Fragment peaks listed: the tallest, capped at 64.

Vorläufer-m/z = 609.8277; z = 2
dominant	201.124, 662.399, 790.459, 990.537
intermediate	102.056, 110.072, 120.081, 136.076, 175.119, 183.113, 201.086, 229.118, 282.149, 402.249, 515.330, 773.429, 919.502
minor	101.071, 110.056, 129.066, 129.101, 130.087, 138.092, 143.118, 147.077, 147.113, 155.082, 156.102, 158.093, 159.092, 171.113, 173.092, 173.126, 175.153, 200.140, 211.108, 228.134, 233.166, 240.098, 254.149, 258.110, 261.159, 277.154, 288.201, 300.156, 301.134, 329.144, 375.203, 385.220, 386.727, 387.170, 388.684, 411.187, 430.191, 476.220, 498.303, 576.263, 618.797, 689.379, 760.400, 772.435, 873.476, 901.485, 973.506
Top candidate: EVAEQFLNIR, confident
Monoisotopic mass: 1217.6404 Da
Mass error: +0.3 ppm
Explained intensity: 76%
Backbone bonds with an ion: 8 of 9
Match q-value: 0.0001
Organism: Rattus norvegicus
Precursor neutral mass: 1217.641 Da
Stretches of unproven order: E1-V2
Peak annotations: 101.071: Imm-Q | 102.056: a_1+ | 120.081: Imm-F | 143.118: VA-CO internal | 158.093: y_1-NH3+ | 171.113: VA internal | 173.092: AE-CO internal | 175.119: y_1+ | 200.140: LN-CO internal | 201.086: AE internal | 201.124: a_2+ | 211.108: b_2-H2O+ | 228.134: LN internal | 229.118: b_2+ | 233.166: FL-CO internal | 240.098: EQ-H2O internal | 258.110: EQ internal | 261.159: FL internal | 288.201: y_2+ | 300.156: b_3+ | 329.144: AEQ internal | 375.203: FLN internal | 385.220: y_3-NH3+ | 402.249: y_3+ | 411.187: b_4-H2O+ | 498.303: y_4-NH3+ | 515.330: y_4+ | 662.399: y_5+ | 773.429: y_6-NH3+ | 790.459: y_6+ | 901.485: y_7-H2O+ | 919.502: y_7+ | 973.506: y_8-NH3+ | 990.537: y_8+

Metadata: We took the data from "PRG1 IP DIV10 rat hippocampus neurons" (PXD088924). The sample comes from Rattus norvegicus. Experimental condition: material: primary hippocampal neurons, immunoprecipitate; time: 10 days in vitro. Protein digestion was performed with trypsin. Spectrometer: Q Exactive HF-X. The software merged each recognised isotope cluster into one peak at charge 1.